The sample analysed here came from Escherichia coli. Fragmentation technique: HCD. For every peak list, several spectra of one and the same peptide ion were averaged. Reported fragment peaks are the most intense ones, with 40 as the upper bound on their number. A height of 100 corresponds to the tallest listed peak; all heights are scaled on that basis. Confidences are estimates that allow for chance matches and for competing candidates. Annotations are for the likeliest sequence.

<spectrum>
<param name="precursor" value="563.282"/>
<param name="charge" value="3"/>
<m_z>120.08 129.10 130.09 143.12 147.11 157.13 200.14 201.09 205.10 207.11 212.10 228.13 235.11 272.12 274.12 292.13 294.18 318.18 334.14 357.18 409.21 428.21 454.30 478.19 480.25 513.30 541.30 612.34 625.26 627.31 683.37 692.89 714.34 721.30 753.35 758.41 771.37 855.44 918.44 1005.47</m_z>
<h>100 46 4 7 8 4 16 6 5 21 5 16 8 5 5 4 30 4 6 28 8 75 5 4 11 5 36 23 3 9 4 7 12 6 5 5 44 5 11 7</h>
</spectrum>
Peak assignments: 147.11 y1; 294.18 y2; 409.21 y3; 480.25 y4; 627.31 y5; 714.34 y6; 771.37 y7; 918.44 y8; 1005.47 y9; 228.13 b2; 357.18 b3; 428.21 b4; 541.30 b5; 612.34 b6; 683.37 b7; 130.09 y1-NH3; 753.35 y7-H2O; 129.10 a1; 200.14 a2; 513.30 a5; 201.09 internal AE; 205.10 internal FG; 207.11 internal SF-CO; 235.11 internal SF; 272.12 internal AEA; 274.12 internal SFG-H2O; 292.13 internal SFG; 334.14 internal FAD; 120.08 imm F
ID: (cam)-VAEAIAASFGSFADFK
Conf.: very strong
Monoisotopic mass: 1686.8253 Da
Matched intensity: 91%
Bond coverage: 14 of 15
Protein match: Superoxide dismutase [Fe] (sodB, P0AGD3)
Residues the ladder does not order: V1-A2